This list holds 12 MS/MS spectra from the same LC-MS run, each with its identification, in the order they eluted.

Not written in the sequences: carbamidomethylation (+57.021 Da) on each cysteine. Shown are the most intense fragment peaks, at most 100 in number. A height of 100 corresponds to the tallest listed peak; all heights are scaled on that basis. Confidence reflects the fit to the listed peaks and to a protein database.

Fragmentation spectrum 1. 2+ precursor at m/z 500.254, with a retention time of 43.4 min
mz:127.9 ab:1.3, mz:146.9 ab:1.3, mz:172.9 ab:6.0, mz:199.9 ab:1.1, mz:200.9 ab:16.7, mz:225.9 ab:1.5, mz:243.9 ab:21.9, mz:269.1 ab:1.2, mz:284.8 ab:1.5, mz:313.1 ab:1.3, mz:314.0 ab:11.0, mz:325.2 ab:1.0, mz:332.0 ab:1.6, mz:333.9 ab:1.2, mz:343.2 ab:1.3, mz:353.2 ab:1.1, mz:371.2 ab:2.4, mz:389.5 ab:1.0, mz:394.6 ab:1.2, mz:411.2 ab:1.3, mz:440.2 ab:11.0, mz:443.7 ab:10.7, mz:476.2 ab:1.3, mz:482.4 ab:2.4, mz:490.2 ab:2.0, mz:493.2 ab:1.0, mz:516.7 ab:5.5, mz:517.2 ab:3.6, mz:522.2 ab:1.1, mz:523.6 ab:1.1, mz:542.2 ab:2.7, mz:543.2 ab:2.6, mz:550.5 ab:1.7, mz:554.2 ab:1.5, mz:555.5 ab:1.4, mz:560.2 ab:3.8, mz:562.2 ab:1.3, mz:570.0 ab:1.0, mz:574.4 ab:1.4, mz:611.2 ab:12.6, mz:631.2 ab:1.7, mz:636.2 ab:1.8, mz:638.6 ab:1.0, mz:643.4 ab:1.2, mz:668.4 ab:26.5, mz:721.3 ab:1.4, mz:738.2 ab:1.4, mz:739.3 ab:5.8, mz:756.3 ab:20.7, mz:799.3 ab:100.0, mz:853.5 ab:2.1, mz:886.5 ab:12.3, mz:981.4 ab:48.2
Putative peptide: ISMGGNPVPK
How sure: 0.99
What each peak is:
y8: 799.3
y7: 668.4
y2: 243.9
b8: 756.3
b2: 200.9
y6: 611.2
y9: 886.5
y4: 440.2
b3-H2O: 314.0
y9^2+: 443.7
b8-NH3: 739.3
b6: 560.2
b6-H2O: 542.2
b4-H2O: 371.2
b9: 853.5

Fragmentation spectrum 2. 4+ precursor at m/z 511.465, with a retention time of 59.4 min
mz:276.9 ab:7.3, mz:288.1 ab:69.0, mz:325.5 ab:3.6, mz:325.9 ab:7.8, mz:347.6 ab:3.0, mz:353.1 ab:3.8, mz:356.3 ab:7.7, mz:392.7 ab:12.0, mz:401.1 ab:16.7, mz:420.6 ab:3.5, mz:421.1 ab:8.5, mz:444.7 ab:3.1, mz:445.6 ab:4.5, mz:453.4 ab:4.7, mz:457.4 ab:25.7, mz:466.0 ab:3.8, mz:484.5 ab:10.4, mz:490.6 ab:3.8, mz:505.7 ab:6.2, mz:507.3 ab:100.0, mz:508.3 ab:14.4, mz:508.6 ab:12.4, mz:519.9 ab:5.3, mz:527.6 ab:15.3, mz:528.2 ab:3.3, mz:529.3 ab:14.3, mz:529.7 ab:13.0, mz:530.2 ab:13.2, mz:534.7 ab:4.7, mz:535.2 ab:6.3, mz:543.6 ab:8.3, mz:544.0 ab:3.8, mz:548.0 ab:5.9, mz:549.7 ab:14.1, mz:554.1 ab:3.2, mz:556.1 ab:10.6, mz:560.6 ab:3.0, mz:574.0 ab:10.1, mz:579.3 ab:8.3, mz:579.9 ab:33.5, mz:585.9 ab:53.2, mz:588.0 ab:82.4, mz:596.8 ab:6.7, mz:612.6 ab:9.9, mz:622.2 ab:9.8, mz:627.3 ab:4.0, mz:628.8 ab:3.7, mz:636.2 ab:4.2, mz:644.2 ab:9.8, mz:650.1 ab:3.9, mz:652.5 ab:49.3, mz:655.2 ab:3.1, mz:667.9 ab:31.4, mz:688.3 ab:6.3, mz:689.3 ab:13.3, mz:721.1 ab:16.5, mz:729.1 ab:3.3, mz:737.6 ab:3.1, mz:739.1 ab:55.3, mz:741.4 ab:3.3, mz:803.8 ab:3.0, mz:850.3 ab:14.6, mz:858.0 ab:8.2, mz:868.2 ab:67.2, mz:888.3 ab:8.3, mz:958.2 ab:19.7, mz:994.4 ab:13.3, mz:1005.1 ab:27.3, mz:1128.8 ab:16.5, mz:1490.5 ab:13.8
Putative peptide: HHYDDAECTIFHNDIR
How sure: 0.99
What each peak is:
y9^2+: 588.0
y2: 288.1
b7: 868.2
b6: 739.1
b14^3+: 585.9
y10^2+: 652.5
y6^2+: 401.1
b6-H2O: 721.1
b7-H2O: 850.3
y12: 1490.5
y8^2+: 508.6
y9^3+: 392.7
b9-H2O^2+: 556.1
b10-H2O^2+: 612.6
b10^2+: 622.2
y10-NH3^2+ or y10-H2O^2+: 644.2
b3-NH3: 421.1
y9-H2O^2+: 579.3
b4^2+: 276.9
y11^2+: 688.3
b4-H2O: 535.2
b8-H2O^2+: 505.7
y5-H2O: 636.2
b5-H2O: 650.1

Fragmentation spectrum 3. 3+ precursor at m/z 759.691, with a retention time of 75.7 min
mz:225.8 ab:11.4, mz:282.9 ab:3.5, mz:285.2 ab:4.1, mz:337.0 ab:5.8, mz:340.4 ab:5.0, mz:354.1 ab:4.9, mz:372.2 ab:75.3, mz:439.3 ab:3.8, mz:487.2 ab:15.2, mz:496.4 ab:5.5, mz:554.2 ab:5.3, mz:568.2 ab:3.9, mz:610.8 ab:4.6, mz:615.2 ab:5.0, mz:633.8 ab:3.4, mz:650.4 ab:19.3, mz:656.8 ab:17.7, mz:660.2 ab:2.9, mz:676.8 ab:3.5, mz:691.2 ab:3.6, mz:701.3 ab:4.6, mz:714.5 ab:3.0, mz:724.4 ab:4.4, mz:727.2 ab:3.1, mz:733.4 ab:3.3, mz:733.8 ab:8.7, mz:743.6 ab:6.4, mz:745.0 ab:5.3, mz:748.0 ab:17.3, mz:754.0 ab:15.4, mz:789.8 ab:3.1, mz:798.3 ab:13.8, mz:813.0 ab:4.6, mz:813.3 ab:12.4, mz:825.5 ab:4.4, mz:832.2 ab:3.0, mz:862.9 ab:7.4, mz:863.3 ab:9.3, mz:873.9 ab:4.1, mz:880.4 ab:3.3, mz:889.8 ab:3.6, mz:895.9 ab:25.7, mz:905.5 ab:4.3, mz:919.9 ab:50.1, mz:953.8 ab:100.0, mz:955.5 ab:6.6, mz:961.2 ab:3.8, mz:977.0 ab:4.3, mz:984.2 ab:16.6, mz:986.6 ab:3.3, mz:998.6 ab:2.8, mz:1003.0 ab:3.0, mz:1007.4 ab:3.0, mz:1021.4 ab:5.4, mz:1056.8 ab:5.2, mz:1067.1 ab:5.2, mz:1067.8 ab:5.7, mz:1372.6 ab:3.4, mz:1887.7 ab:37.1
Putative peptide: FYKDVCLMSQQYVKDPQK
How sure: 0.99
What each peak is:
b15^2+: 953.8
y3: 372.2
y15^2+: 919.9
b15-H2O: 1887.7
b14^2+: 895.9
y16-H2O^3+: 650.4
y16^3+: 656.8
y16^2+: 984.2
p-H2O^3+: 754.0
y4: 487.2
b6: 813.3
b4: 554.2
y5: 615.2
y3-H2O: 354.1
y13^2+: 813.0
y10^2+: 610.8
b13^2+: 832.2
y6: 714.5

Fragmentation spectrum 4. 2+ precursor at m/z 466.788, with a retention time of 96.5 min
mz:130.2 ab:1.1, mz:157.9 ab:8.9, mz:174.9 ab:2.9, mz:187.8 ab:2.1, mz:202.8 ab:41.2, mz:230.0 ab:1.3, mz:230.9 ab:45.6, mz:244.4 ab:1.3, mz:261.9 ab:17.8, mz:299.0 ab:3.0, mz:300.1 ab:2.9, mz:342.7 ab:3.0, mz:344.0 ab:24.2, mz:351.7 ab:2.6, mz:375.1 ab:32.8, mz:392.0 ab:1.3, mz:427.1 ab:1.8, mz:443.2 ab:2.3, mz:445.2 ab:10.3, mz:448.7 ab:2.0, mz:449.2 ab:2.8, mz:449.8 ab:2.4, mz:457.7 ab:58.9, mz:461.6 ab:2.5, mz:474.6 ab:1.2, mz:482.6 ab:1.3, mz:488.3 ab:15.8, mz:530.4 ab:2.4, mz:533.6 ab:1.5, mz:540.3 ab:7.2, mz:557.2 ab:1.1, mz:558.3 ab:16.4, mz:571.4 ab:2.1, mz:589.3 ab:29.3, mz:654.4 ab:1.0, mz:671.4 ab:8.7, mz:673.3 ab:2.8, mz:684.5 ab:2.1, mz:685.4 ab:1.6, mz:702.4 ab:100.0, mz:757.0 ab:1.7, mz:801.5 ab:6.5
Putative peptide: MVLTLLSR
How sure: 0.99
What each peak is:
y6: 702.4
p-H2O^2+: 457.7
b2: 230.9
y3: 375.1
y5: 589.3
b3: 344.0
y2: 261.9
b5: 558.3
y4: 488.3
b4: 445.2
b6: 671.4
b5-H2O: 540.3
y7: 801.5
y6-H2O^2+: 342.7
y6^2+: 351.7
y5-H2O: 571.4
y6-H2O: 684.5

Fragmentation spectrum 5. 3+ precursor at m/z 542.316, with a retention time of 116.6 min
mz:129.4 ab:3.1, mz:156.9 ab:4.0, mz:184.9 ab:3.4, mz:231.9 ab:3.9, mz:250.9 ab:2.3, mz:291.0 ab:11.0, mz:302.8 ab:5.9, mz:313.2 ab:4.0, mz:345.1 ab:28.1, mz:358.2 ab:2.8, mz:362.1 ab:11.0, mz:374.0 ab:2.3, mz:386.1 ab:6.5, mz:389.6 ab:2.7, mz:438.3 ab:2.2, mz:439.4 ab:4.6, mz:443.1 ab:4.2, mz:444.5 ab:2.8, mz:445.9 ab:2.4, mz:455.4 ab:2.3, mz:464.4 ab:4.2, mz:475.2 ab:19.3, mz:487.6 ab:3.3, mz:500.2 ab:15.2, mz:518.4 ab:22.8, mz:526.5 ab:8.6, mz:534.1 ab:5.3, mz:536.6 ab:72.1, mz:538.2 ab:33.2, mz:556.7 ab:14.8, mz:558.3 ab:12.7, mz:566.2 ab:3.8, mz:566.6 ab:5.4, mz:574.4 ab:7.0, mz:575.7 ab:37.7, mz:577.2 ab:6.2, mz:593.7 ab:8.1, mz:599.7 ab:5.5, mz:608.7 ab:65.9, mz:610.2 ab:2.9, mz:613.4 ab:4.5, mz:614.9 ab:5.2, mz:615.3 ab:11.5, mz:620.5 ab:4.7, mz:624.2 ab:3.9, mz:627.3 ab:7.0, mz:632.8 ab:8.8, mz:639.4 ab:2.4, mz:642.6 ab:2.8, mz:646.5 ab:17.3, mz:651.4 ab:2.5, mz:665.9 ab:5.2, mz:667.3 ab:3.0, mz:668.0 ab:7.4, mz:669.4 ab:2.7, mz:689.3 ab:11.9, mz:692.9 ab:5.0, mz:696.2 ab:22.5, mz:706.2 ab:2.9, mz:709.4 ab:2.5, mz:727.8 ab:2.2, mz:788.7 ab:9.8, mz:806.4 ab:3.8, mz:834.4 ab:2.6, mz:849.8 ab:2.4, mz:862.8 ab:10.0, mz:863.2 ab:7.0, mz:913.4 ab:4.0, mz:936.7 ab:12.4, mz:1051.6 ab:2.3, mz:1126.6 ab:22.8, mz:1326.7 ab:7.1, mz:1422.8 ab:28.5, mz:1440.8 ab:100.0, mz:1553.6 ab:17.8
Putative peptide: ALGGSLKPLVDVIASGK
How sure: 0.99
What each peak is:
y15: 1440.8
p-H2O^3+: 536.6
b12^2+: 575.7
y15-H2O: 1422.8
y4-NH3 or y7^2+: 345.1
y11: 1126.6
y5: 475.2
y16: 1553.6
y10^2+: 500.2
b10: 936.7
y7: 689.3
y3: 291.0
y4: 362.1
b13^2+: 632.8
b11^2+: 526.5
b14^2+: 668.0
y13: 1326.7
b7: 627.3
y6: 574.4
b5: 386.1
y12^2+: 620.5
b7-NH3: 610.2
b11: 1051.6

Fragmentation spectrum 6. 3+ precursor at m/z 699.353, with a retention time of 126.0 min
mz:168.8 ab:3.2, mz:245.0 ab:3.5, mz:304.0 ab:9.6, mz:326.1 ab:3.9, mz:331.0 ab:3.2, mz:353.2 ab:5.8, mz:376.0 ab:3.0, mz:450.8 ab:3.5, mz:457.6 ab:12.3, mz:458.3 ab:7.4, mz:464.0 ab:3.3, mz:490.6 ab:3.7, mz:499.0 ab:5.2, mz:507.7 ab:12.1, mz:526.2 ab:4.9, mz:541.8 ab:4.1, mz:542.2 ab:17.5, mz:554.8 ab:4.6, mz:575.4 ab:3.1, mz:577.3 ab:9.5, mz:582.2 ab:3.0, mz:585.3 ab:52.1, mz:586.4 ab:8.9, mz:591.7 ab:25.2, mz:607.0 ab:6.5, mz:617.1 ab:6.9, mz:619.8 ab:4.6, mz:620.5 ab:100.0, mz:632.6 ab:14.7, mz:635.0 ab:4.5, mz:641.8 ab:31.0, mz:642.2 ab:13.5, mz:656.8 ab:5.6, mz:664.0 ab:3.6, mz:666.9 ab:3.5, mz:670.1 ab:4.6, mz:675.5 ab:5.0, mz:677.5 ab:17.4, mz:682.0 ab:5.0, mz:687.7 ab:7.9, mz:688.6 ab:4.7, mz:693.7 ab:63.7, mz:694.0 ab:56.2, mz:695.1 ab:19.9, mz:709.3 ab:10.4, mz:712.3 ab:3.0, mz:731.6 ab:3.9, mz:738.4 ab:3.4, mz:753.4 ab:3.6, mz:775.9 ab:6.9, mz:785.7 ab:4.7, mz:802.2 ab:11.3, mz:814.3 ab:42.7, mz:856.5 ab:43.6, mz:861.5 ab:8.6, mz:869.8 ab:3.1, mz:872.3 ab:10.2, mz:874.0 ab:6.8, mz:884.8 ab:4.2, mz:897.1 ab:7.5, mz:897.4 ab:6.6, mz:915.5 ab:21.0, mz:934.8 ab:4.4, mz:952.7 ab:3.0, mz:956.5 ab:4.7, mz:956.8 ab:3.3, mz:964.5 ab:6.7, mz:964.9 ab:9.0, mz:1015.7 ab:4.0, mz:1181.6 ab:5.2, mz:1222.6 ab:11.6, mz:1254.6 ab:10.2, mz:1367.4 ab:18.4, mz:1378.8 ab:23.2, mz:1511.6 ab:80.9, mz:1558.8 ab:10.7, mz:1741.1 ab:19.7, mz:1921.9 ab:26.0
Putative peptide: APAIKDIFPEVTNDPLAER
How sure: 0.99
What each peak is:
y11^2+: 620.5
b14: 1511.6
y5: 585.3
b8: 856.5
y7: 814.3
b12^2+: 641.8
b18: 1921.9
b11^2+: 591.7
b13-H2O: 1378.8
y8: 915.5
b10^2+: 542.2
b12-H2O^2+: 632.6
y9^2+: 507.7
y11-H2O: 1222.6
b7: 709.3
y15^2+: 872.3
y2: 304.0
y17^2+: 964.9
y5 isotope: 586.4
b16^2+: 861.5
b17^2+: 897.1
y8^2+: 458.3
b4: 353.2
b11: 1181.6
y16^3+: 619.8

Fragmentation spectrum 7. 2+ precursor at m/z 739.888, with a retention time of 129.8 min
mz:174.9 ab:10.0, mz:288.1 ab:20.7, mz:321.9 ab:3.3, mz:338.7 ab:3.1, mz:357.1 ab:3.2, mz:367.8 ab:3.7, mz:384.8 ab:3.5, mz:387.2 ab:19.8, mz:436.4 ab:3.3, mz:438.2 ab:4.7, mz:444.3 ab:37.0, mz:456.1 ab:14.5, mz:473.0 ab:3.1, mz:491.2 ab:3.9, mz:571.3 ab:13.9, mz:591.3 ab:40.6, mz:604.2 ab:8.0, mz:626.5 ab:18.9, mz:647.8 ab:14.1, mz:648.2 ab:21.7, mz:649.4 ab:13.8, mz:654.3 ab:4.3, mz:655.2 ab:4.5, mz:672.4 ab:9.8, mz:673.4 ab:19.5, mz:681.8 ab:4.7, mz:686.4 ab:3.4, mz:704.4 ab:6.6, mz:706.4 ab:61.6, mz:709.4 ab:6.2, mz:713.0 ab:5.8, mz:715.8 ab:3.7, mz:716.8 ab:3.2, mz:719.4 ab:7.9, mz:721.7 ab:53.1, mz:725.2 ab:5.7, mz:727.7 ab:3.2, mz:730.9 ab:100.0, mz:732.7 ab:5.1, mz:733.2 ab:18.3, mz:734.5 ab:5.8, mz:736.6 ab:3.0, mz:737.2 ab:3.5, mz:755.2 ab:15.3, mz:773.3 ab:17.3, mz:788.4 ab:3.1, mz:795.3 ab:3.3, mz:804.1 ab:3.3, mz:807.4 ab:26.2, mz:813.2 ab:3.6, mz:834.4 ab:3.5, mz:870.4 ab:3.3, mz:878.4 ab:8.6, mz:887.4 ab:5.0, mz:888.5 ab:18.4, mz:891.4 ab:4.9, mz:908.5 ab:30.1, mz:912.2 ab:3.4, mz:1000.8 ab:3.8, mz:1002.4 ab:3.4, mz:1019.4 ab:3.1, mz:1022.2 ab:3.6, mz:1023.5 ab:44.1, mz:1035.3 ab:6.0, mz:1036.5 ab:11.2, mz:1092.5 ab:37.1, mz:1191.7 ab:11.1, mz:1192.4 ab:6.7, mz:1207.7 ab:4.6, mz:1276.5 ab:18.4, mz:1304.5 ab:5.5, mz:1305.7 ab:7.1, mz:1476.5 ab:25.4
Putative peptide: ALSLADTTDFGVLR
How sure: 0.99
What each peak is:
p-H2O^2+: 730.9
y6: 706.4
y9: 1023.5
y5: 591.3
b11: 1092.5
y4: 444.3
y8: 908.5
y7: 807.4
y12^2+: 648.2
y2: 288.1
y3: 387.2
b9: 888.5
b8: 773.3
b8-H2O: 755.2
b5: 456.1
b6: 571.3
b12: 1191.7
b7: 672.4
y11^2+: 604.2
y13^2+: 704.4
b13: 1304.5
y8-NH3: 891.4
b5-H2O: 438.2
y11: 1207.7
b7-H2O: 654.3
b9-H2O: 870.4

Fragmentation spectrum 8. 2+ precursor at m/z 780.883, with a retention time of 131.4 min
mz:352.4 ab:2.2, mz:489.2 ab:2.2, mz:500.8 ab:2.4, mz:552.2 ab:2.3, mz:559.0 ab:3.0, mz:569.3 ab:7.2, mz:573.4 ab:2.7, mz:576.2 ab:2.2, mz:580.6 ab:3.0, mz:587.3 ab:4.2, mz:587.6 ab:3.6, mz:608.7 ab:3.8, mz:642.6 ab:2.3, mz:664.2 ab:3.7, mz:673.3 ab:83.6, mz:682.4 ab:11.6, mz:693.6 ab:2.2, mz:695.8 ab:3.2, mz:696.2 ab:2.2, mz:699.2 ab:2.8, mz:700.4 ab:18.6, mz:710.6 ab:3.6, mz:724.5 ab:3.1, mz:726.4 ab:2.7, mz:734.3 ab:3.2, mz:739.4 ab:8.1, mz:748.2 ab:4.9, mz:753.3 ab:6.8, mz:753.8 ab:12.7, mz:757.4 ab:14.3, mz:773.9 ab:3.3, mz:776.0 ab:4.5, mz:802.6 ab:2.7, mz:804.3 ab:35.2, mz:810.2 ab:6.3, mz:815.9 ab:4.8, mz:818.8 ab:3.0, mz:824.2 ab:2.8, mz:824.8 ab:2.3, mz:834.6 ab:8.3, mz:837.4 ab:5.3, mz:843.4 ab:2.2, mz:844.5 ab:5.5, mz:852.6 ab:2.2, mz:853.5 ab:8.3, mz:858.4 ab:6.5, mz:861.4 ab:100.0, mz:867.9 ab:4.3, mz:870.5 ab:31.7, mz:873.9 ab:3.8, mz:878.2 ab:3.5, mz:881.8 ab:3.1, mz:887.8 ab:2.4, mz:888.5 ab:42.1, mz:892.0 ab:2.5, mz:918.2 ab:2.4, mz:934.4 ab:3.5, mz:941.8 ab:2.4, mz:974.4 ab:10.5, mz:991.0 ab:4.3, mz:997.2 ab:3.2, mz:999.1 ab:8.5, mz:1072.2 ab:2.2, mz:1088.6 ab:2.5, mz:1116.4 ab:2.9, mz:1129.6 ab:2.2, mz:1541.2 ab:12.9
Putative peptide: TLMQLLGMPSGPCR
How sure: 0.99
What each peak is:
y8: 861.4
y6: 673.3
b8: 888.5
y7: 804.3
b8-H2O: 870.5
b6: 700.4
b7: 757.4
b6-H2O: 682.4
y9: 974.4
b7-H2O: 739.4
b5-H2O: 569.3
b5: 587.3
y5: 576.2
y4: 489.2
y8-H2O: 843.4
b11: 1129.6

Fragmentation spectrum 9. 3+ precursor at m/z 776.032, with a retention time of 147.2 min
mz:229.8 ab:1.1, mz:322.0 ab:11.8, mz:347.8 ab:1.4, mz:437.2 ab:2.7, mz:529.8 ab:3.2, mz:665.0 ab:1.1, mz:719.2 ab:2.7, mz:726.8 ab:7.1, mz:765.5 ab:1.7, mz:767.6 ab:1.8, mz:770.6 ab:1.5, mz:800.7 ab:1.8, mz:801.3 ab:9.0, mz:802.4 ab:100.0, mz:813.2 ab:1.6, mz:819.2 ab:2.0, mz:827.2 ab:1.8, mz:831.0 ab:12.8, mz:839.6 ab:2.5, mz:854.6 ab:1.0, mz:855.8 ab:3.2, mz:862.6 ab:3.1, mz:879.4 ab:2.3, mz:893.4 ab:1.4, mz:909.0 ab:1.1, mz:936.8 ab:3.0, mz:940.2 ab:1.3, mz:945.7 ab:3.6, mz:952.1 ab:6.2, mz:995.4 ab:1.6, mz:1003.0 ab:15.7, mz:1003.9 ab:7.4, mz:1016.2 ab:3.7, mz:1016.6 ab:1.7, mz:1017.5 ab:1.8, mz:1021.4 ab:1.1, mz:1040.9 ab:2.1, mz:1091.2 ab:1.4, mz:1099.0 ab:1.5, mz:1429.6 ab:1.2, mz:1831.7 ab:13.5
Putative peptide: FFEACELEFTHHLIDDFR
How sure: 0.90
What each peak is:
b16^2+: 1003.0
y14: 1831.7
b13^2+: 831.0
y2: 322.0
y15^2+: 952.1
y16^2+: 1016.2
b15^2+: 945.7
y3: 437.2
y11: 1429.6

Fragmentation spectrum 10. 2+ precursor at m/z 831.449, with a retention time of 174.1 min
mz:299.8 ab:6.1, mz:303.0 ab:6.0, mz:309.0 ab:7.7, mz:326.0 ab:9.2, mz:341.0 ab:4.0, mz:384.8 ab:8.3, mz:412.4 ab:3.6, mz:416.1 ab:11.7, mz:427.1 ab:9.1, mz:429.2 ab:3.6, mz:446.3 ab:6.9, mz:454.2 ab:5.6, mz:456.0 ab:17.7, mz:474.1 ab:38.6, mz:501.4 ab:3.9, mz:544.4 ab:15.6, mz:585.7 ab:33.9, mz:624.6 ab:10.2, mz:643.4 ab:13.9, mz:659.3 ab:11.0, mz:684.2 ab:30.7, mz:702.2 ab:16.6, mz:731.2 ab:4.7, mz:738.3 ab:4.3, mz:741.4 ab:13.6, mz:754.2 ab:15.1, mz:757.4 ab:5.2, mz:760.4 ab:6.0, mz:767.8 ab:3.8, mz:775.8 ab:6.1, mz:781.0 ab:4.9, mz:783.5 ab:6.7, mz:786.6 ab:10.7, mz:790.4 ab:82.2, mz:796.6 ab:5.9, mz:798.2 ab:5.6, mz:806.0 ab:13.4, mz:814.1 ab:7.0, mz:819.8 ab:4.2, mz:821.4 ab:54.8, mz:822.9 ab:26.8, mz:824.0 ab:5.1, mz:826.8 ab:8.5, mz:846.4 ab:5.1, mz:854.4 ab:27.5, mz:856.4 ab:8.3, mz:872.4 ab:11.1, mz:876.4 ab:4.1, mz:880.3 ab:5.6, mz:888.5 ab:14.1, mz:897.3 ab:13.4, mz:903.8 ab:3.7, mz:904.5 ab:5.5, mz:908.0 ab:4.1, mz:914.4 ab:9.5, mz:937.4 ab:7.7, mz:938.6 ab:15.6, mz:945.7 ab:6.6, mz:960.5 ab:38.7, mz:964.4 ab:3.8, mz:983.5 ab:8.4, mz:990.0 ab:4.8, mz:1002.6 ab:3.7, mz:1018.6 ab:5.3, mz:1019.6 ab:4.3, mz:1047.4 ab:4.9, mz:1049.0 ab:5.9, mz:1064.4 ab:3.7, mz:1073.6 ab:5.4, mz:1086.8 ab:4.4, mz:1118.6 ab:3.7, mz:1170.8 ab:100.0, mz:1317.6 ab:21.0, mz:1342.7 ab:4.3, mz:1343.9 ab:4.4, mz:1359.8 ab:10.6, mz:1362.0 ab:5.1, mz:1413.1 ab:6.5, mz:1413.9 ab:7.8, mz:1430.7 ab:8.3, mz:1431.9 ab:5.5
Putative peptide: EGGTFPLGIFVQIAGR
How sure: 0.99
What each peak is:
y11: 1170.8
y7: 790.4
y9: 960.5
b5-H2O: 474.1
y11^2+: 585.7
b7-H2O: 684.2
b9-H2O: 854.4
y12: 1317.6
b7: 702.2
y5: 544.4
y6: 643.4
b8-H2O: 741.4
y4: 416.1
b9: 872.4
y12^2+: 659.3
b13: 1359.8
b14: 1430.7
y3: 303.0
y10: 1073.6
b13-NH3 isotope: 1343.9
b13-NH3: 1342.7
b11: 1118.6

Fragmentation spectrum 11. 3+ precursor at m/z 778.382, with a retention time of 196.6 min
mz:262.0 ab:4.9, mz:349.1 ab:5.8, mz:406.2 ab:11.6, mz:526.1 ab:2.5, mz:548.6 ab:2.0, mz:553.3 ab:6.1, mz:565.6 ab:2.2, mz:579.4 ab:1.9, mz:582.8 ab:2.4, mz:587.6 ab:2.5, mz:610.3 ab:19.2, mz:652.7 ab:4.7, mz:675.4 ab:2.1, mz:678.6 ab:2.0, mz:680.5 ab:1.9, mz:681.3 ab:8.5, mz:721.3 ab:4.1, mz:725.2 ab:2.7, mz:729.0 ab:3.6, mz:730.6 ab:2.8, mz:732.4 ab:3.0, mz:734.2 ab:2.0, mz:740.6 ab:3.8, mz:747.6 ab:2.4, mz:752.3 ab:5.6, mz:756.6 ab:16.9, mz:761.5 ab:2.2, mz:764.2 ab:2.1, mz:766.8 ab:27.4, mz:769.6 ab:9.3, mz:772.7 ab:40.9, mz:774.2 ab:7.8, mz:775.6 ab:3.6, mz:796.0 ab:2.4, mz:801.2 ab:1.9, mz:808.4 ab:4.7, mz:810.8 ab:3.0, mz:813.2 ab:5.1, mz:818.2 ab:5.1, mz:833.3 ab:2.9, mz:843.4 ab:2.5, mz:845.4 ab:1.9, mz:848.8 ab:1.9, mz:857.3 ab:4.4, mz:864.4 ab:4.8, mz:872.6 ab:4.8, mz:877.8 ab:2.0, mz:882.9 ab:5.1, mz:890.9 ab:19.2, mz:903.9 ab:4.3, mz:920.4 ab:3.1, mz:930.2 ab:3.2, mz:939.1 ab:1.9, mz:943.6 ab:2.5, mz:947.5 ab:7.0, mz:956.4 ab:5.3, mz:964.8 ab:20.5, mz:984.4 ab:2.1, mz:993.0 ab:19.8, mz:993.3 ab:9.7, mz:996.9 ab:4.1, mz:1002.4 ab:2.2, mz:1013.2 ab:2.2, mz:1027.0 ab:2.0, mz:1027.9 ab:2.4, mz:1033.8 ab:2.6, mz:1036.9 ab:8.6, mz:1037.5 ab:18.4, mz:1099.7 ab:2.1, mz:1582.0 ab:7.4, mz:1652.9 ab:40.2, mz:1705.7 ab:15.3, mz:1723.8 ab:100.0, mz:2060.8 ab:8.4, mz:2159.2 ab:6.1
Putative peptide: DQAGVDLVKELANDLAAGFGSSR
How sure: 0.90
What each peak is:
b17: 1723.8
p-H2O^3+: 772.7
b16: 1652.9
b19^2+: 964.8
b20^2+: 993.0
b18^2+: 890.9
y6: 610.3
b10-H2O: 1037.5
y4: 406.2
y7: 681.3
y5: 553.3
y3: 349.1
y8: 752.3
y2: 262.0

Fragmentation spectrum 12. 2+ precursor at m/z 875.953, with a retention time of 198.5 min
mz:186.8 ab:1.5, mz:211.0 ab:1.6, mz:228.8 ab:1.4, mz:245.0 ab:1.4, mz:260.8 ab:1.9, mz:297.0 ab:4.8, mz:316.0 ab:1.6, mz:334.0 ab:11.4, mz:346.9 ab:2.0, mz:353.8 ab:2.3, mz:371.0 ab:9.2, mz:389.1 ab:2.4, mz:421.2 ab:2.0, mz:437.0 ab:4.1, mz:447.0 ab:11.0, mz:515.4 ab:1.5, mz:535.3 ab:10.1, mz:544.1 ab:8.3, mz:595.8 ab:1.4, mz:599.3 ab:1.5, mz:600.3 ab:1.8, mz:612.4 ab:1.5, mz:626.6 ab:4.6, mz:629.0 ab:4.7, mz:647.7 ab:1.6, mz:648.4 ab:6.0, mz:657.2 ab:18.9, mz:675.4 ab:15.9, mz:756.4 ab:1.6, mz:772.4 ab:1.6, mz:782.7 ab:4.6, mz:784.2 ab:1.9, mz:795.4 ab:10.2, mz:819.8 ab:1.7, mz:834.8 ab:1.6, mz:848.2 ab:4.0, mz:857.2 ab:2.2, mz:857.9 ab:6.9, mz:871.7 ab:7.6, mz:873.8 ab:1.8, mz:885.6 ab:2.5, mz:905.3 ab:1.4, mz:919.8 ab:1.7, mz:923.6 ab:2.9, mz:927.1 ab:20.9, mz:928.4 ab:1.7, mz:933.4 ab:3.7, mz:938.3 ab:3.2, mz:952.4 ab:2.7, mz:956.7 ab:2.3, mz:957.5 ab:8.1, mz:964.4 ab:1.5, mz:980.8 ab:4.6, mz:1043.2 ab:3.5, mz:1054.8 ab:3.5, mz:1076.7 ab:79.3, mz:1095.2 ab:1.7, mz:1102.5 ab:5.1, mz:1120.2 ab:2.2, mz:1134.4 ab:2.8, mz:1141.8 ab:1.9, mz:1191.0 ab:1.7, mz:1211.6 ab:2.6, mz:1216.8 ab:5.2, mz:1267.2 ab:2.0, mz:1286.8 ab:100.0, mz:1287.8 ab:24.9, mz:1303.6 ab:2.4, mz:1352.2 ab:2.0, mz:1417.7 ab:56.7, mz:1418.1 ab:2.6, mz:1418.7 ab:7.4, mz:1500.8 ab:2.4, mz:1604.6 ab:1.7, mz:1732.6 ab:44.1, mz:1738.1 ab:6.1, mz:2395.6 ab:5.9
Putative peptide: EGFMPLPIAFISTLSK
How sure: 0.99
What each peak is:
y12: 1286.8
y10: 1076.7
y13: 1417.7
y12 isotope: 1287.8
b6-H2O: 657.2
b6: 675.4
b3: 334.0
b4-H2O: 447.0
y7: 795.4
y5: 535.3
b5-H2O: 544.1
y6: 648.4
b11: 1216.8
b8: 885.6
b14-NH3: 1500.8
b12: 1303.6
b9: 956.7

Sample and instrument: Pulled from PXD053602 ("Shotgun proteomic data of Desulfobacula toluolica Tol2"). The sample derives from Desulfobacula toluolica Tol2. Cell pellets lysed in urea/thiourea buffer, reduced, alkylated, trypsin digested in solution; 1 µg peptides separated by nanoLC (25 cm C18, 240-min gradient) and analysed on an amaZon speed ETD ion trap, positive mode, top-20 MS/MS. Conditions of this sample: strain: Tol2; material: cells. Enzyme used for proteolysis: trypsin. Recorded on Bruker Daltonics amaZon series. Fragments were measured at unit resolution, so match them within 0.5 m/z.